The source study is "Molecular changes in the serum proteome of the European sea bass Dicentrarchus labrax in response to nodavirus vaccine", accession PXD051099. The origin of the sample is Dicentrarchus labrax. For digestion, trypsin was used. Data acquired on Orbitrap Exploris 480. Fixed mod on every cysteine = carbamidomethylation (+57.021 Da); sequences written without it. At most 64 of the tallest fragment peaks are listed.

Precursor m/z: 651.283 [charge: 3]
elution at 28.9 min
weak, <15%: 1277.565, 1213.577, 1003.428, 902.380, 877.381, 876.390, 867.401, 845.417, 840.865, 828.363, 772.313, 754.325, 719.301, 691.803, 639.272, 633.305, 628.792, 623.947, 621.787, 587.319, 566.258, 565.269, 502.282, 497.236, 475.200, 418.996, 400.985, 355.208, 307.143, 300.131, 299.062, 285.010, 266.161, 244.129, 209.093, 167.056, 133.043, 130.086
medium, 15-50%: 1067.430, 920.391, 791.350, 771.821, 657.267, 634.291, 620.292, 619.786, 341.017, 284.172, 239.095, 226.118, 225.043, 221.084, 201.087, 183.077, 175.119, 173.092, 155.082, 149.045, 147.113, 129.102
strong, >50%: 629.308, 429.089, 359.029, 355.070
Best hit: EAADKCPLM[+15.9949]ECEFAHK
Est. probability: 0.99
Modifications: oxidation on M9
Elemental formula: C81H126N22O28S3
Calculated monoisotopic mass: 1950.8274 Da
Bonds covered: 11 of 15
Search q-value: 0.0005
Organism: Dicentrarchus labrax
Precursor neutral mass: 1950.827 Da
Fragment ions:
ion	m/z
y1	147.113
y2	284.172
y3	355.208
y4	502.282
y6	791.350
y7	920.391
y8	1067.430
y10	1277.565
y11²⁺	719.301
y13²⁺	840.865
y14²⁺	876.390
b2	201.087
y1-H2O	129.102
y1-NH3	130.086
y2-H2O	266.161
y7-H2O	902.380
y8-CH4SO	1003.428
b2-H2O	183.077
b5-H2O	497.236
b6-H2O	657.267
b7-H2O	754.325
b8-H2O	867.401
a2	173.092
a3	244.129
internal ADKC	475.200
imm(C(cam))	133.043